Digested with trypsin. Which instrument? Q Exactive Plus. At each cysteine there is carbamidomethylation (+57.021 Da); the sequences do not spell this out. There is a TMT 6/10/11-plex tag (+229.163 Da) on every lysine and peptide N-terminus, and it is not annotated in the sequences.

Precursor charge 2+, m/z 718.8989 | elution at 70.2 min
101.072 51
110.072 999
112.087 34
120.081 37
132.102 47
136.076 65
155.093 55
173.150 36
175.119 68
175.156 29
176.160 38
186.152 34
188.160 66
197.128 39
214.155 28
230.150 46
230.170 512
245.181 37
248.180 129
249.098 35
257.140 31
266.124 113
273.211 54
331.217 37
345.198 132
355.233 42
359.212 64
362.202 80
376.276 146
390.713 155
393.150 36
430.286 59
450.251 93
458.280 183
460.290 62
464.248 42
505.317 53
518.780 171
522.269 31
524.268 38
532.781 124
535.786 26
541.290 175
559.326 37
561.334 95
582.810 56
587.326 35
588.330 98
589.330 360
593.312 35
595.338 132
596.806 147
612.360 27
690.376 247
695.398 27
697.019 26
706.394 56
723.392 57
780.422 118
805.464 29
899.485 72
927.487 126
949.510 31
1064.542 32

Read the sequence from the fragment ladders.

In neutral form, the 2+ precursor at m/z 718.8989 has a mass of 1435.783 Da.

b ladder, starting at 1.007 for a proton, read from the N-terminus:
b1 359.212: +358.205 = E with the terminal +229.16
b2 458.280: +99.068 = V
b3 595.338: +137.058 = H
b4 723.392: +128.054 = Q
b5 780.422: +57.030 = G
b6 927.487: +147.065 = F
b7 1064.542: +137.055 = H
Subtract the last b ion from the whole peptide (MH+, less water): 354.24 = a gap that this step does not resolve

So far the sequence reads EVHQGFH<354.24>, with masses in place of the unread parts.

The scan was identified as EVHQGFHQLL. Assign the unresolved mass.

QLL weighs 354.227, for the gap of 354.24.
Total: 1435.777 Da calculated, 1435.783 Da from the precursor.

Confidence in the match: 0.99
Peak identities:
132.102: y1
359.212: b1
458.280: b2
595.338: b3
723.392: b4
780.422: b5
390.713: b5++
927.487: b6
464.248: b6++
1064.542: b7
532.781: b7++
596.806: b8++
355.233: y3-H2O
524.268: b7-NH3++
331.217: a1
430.286: a2
695.398: a4
101.072: Imm-Q
110.072: Imm-H
120.081: Imm-F
230.170: tag ion